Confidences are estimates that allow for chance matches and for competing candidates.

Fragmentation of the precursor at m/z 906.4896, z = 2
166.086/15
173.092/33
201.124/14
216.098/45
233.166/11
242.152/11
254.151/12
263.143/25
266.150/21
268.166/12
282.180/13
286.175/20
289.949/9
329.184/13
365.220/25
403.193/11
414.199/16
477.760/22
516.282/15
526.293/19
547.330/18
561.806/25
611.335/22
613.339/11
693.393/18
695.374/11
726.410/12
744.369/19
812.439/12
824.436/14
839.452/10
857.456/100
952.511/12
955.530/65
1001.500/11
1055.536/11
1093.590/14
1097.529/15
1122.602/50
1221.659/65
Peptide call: LPAFSPLMPPAVISQML [0.99]
Mods: none | Calculated monoisotopic mass: 1810.9725 Da | Precursor error: -4.4 ppm | Explained intensity: 57% | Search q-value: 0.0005 | Neutral mass: 1810.965 Da | Peptide ends: one end was not made by the enzyme | Residues the ladder does not order: L1-A3, F4-S5, P9-A11, I13-Q15, M16-L17
Ion assignments:
166.086/15 (?)
173.092/33 (?)
201.124/14 (internal IS)
216.098/45 (internal SQ)
233.166/11 (?)
242.152/11 (?)
254.151/12 (?)
263.143/25 (y2)
266.150/21 (internal PPA)
268.166/12 (internal PAV)
282.180/13 (b3)
286.175/20 (?)
289.949/9 (?)
329.184/13 (internal ISQ)
365.220/25 (internal PPAV)
403.193/11 (?)
414.199/16 (?)
477.760/22 (?)
516.282/15 (b5)
526.293/19 (?)
547.330/18 (?)
561.806/25 (?)
611.335/22 (?)
613.339/11 (b6)
693.393/18 (?)
695.374/11 (?)
726.410/12 (b7)
744.369/19 (?)
812.439/12 (?)
824.436/14 (?)
839.452/10 (b8-H2O)
857.456/100 (b8)
952.511/12 (?)
955.530/65 (y9)
1001.500/11 (?)
1055.536/11 (?)
1093.590/14 (?)
1097.529/15 (?)
1122.602/50 (b11)
1221.659/65 (b12)

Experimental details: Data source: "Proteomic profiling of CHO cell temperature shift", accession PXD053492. The sample analysed here came from Cricetulus griseus. Recorded for this sample: strain: CHO-K1 (monoclonal antibody producing); material: cells; medium: SFM-II; treatment: 37 °C (no shift). Digested with trypsin. Setup: Orbitrap Eclipse, HCD.